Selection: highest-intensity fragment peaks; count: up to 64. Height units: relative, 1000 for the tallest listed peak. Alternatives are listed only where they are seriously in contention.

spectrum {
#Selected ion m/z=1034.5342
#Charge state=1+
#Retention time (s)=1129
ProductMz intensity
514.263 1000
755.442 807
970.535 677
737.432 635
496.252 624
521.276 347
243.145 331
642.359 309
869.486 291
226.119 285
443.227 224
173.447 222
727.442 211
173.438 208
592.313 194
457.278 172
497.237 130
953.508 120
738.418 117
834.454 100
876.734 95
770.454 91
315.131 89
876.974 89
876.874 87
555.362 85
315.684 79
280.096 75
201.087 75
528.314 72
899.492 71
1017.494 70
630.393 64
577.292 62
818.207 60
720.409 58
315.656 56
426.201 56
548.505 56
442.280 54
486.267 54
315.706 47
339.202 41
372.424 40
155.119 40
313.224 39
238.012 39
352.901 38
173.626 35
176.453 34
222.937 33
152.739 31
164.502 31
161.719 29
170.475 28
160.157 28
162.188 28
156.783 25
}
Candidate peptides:
#1 AENKAKINM[+15.9949] | 0.99
Monoisotopic mass: 1033.5226 Da
Precursor error: +4.2 ppm
Backbone bonds with an ion: 7 of 8
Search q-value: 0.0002
Protein's organism: Homo sapiens
Fragment ions: 201.087 is b2+; 243.145 is internal-NK; 280.096 is y2+; 313.224 is internal-AKI; 315.131 is b3+; 426.201 is b4-NH3+; 442.280 is internal-NKAK; 443.227 is b4+; 457.278 is y4-CH4SO+; 486.267 is a5+; 496.252 is b5-H2O+; 497.237 is b5-NH3+; 514.263 is b5+; 521.276 is y4+; 528.314 is y5-CH4SO+; 592.313 is y5+; 642.359 is b6+; 720.409 is y6+; 737.432 is b7-H2O+; 738.418 is b7-NH3+; 755.442 is b7+; 770.454 is y7-CH4SO+; 834.454 is y7+; 869.486 is b8+; 899.492 is y8-CH4SO+; 970.535 is prec-CH4SO+

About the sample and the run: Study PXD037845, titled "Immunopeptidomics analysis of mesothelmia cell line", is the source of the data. Organism(s): Homo sapiens. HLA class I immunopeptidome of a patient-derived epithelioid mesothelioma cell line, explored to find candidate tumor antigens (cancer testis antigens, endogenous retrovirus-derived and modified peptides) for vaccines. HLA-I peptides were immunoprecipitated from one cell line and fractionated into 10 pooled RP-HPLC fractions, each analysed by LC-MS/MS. Peptides analyzed as is, no protease digest. Acquisition instrument: Orbitrap Fusion.